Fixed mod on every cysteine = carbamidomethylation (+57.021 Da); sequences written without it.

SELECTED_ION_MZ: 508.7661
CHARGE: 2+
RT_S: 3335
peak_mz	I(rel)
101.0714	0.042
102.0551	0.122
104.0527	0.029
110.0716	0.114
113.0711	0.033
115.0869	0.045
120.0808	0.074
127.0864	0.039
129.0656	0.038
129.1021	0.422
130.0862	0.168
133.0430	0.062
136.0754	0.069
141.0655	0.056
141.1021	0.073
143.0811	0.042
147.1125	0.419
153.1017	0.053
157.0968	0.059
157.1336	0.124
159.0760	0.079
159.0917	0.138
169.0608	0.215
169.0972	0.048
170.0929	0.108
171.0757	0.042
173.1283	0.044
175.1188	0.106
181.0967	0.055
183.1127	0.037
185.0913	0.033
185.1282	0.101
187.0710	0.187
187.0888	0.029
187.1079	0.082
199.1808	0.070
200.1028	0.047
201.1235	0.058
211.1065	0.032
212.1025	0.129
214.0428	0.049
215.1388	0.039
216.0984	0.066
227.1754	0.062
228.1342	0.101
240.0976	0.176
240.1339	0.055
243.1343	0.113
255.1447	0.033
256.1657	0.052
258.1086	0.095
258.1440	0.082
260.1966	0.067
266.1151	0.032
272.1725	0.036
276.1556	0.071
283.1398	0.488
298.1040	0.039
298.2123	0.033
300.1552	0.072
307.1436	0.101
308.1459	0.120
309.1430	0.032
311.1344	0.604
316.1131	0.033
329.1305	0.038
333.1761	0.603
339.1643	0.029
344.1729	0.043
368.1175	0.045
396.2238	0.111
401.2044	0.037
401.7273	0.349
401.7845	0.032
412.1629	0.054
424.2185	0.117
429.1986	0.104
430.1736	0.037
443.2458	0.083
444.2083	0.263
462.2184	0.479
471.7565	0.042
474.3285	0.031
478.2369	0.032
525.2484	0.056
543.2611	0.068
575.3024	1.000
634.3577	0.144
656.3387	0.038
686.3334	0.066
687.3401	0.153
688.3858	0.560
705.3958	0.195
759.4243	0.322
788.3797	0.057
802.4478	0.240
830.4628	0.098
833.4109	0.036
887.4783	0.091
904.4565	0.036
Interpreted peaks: 147.11 = y1 +K, 276.16 = y2 +E, 333.18 = y3 +G, 462.22 = y4 +E, 575.30 = y5 +L, 688.39 = y6 +L, 759.42 = y7 +A, 830.46 = y8 +A, 887.48 = y9 +G, 187.07 = b2 +EG, 258.11 = b3 +A, 129.10 = y1-H2O, 130.09 = y1-NH3, 258.14 = y2-H2O, 444.21 = y4-H2O, 169.06 = b2-H2O, 240.10 = b3-H2O, 311.13 = b4-H2O, 424.22 = b5-H2O, 102.06 = a1, 159.08 = a2, 101.07 = internal-GA-CO, 115.09 = internal-AA-CO, 129.07 = internal-GA, 143.08 = internal-AA, 157.13 = internal-AL-CO, 185.13 = internal-AL, 199.18 = internal-LL-CO, 200.10 = internal-GAA, 215.14 = internal-LE-CO, 227.18 = internal-LL, 243.13 = internal-LE, 256.17 = internal-AAL, 298.10 = internal-EGE-H2O, 298.21 = internal-ALL, 300.16 = internal-LEG, 316.11 = internal-EGE, 429.20 = internal-LEGE
Interpretation: EGAALLEGEK (99%)
Chemical formula: C43H73N11O17
Precursor error: -0.9 ppm
Share of listed intensity explained: 60%
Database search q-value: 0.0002
Precursor neutral mass: 1015.518 Da

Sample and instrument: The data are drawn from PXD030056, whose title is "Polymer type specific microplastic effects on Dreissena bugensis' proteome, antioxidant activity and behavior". The sample was sourced from Dreissena rostriformis bugensis. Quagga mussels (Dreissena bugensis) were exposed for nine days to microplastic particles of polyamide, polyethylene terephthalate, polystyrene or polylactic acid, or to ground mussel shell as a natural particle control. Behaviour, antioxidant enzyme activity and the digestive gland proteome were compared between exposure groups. Experimental condition: material: digestive gland. The protease used was trypsin. Instrument: Q Exactive HF-X.